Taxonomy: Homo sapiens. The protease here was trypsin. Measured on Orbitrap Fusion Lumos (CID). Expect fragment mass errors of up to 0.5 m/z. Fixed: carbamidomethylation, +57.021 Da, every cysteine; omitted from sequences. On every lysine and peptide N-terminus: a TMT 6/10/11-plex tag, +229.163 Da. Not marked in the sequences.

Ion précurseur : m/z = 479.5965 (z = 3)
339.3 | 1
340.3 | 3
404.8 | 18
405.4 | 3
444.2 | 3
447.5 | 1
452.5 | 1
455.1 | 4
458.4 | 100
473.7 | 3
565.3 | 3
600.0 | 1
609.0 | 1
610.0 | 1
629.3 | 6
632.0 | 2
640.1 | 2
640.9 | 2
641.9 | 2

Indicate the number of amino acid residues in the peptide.
It contains 7 residues.

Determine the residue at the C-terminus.
Arginine, symbol R.

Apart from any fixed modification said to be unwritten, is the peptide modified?
Modified: yes (oxidation on M2).

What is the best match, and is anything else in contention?
HM(ox)DEFKR (fairly confident)

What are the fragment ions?
404.8 y4 2+ | 629.3 b3 | 340.3 y3 2+ | 444.2 b5-H2O 2+ | 473.7 parent-H2O 3+

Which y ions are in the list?
y3 and y4.